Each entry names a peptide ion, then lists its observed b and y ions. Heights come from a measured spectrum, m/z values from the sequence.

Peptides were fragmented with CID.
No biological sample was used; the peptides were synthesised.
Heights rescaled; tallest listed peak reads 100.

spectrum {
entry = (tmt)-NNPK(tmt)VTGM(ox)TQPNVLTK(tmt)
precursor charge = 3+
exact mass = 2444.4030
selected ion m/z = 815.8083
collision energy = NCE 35
Peak m/z, RelativeIntensity, ion
344.2131, 5.0, b1
345.2416, 1.0, y4^2+
376.2757, 14.0, y1
402.2631, 1.0, y5^2+
450.7894, 5.0, y6^2+
456.7870, 3.0, b4^2+
458.2561, 9.0, b2
477.3234, 21.0, y2
506.3212, 10.0, b5^2+
514.8187, 2.0, y7^2+
555.3088, 2.0, b3
556.8450, 11.0, b6^2+
565.3425, 1.0, y8^2+
585.3558, 7.0, b7^2+
590.4075, 22.0, y3
658.8735, 8.0, b8^2+
667.3710, 1.0, y10^2+
689.4759, 10.0, y4
709.3973, 9.0, b9^2+
717.8948, 7.0, y11^2+
767.4290, 3.0, y12^2+
773.4266, 100.0, b10^2+
803.5188, 8.0, y5
878.9744, 9.0, b12^2+
900.5716, 94.0, y6
912.5667, 4.0, b4
928.5087, 21.0, b13^2+
985.0507, 9.0, b14^2+
994.5844, 14.0, y14^2+
1011.6351, 7.0, b5
1028.6301, 4.0, y7
1035.5746, 7.0, b15^2+
1051.6058, 7.0, y15^2+
1112.6829, 22.0, b6
1129.6779, 6.0, y8
1169.7042, 1.0, b7
1316.7396, 2.0, b8
1333.7347, 2.0, y10
1434.7823, 1.0, y11
1545.8459, 3.0, b10
}

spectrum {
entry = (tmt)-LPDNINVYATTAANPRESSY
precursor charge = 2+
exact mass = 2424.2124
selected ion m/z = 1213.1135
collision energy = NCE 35
Peak m/z, RelativeIntensity, ion
343.2543, 13.0, b1
440.3070, 4.0, b2
555.3340, 90.0, b3
641.2889, 5.0, y5
669.3769, 23.0, b4
738.3417, 48.0, y6
782.4610, 22.0, b5
852.3846, 25.0, y7
878.9286, 1.0, y16^2+
896.5039, 40.0, b6
923.4218, 26.0, y8
971.0232, 8.0, b16^2+
994.4589, 33.0, y9
995.5723, 56.0, b7
1035.5446, 11.0, b17^2+
1041.9900, 10.0, y19^2+
1079.0605, 6.0, b18^2+
1095.5065, 32.0, y10
1122.5765, 8.0, b19^2+
1158.6356, 32.0, b8
1196.5542, 16.0, y11
1229.6727, 25.0, b9
1267.5913, 64.0, y12
1330.7205, 13.0, b10
1430.6547, 95.0, y13
1431.7681, 62.0, b11
1502.8052, 9.0, b12
1529.7230, 26.0, y14
1573.8423, 17.0, b13
1643.7660, 53.0, y15
1687.8853, 27.0, b14
1756.8501, 14.0, y16
1870.8929, 100.0, y17
1985.9199, 5.0, y18
}

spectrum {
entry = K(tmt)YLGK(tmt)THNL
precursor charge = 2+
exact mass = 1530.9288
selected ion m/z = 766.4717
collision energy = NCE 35
Peak m/z, RelativeIntensity, ion
383.2037, 3.0, y3
484.2514, 3.0, y4
506.3111, 2.0, y7^2+
521.3285, 9.0, b2
524.8496, 13.0, b5^2+
575.3734, 11.0, b6^2+
634.4125, 13.0, b3
643.9029, 42.0, b7^2+
691.4340, 6.0, b4
700.9244, 100.0, b8^2+
841.5093, 2.0, y5
898.5308, 14.0, y6
1011.6149, 11.0, y7
1048.6919, 5.0, b5
1149.7396, 4.0, b6
1174.6782, 2.0, y8
}